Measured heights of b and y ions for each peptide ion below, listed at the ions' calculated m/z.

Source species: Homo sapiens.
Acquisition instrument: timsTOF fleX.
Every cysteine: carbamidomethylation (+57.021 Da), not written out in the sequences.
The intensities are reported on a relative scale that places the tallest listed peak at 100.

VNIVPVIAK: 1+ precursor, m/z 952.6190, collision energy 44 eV
214.119 | 34.0 [b2]
327.203 | 63.0 [b3]
331.234 | 50.0 [y3]
426.271 | 82.0 [b4]
523.324 | 47.0 [b5]
527.355 | 100.0 [y5]
622.392 | 12.0 [b6]
626.424 | 59.0 [y6]
735.476 | 74.0 [b7]
739.508 | 23.0 [y7]
806.513 | 51.0 [b8]

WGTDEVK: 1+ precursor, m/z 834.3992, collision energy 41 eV
460.183 | 26.5 [b4]
490.251 | 100.0 [y4]
589.225 | 65.0 [b5]
591.298 | 72.3 [y5]
648.320 | 86.8 [y6]
688.294 | 59.0 [b6]

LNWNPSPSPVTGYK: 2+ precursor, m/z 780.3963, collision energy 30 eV
414.214 | 74.6 [b3]
468.245 | 44.4 [y4]
528.257 | 50.0 [b4]
625.309 | 54.8 [b5]
664.366 | 34.9 [y6]
712.341 | 45.2 [b6]
809.394 | 10.3 [b7]
848.451 | 19.8 [y8]
896.426 | 27.0 [b8]
935.483 | 58.7 [y9]
993.479 | 25.4 [b9]
1032.536 | 100.0 [y10]
1092.547 | 40.5 [b10]
1146.579 | 35.7 [y11]
1332.658 | 20.6 [y12]

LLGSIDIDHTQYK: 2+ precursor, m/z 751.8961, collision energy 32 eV
599.340 | 64.9 [b6]
712.424 | 50.0 [b7]
791.368 | 100.0 [y6]
964.510 | 64.9 [b9]
1019.479 | 23.4 [y8]
1065.557 | 37.2 [b10]
1132.563 | 47.9 [y9]
1219.595 | 28.7 [y10]
1276.617 | 50.0 [y11]

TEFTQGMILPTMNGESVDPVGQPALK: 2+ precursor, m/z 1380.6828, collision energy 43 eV
607.272 | 89.1 [b5]
809.488 | 95.7 [y8]
908.418 | 56.5 [b8]
924.515 | 73.9 [y9]
1021.502 | 100.0 [b9]
1541.763 | 73.9 [y15]
1650.750 | 80.4 [b15]

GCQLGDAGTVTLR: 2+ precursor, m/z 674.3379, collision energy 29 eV
346.118 | 55.9 [b3]
389.251 | 26.5 [y3]
459.202 | 24.5 [b4]
488.319 | 51.0 [y4]
516.224 | 16.7 [b5]
589.367 | 21.2 [y5]
631.250 | 29.0 [b6]
646.388 | 34.3 [y6]
702.288 | 36.7 [b7]
717.425 | 28.6 [y7]
832.452 | 25.7 [y8]
860.357 | 15.5 [b9]
889.474 | 100.0 [y9]
1002.558 | 20.8 [y10]
1130.616 | 10.2 [y11]

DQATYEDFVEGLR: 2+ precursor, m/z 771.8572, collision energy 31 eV
244.093 | 64.8 [b2]
315.130 | 100.0 [b3]
345.224 | 69.8 [y3]
416.178 | 54.3 [b4]
474.267 | 48.8 [y4]
573.336 | 44.4 [y5]
579.241 | 51.2 [b5]
708.284 | 15.4 [b6]
720.404 | 30.9 [y6]
835.431 | 38.9 [y7]
964.473 | 37.6 [y8]
970.379 | 30.9 [b8]
1069.447 | 32.7 [b9]
1127.537 | 33.3 [y9]
1198.490 | 16.1 [b10]
1228.584 | 16.1 [y10]
1255.511 | 31.5 [b11]
1299.622 | 21.0 [y11]
1368.595 | 22.2 [b12]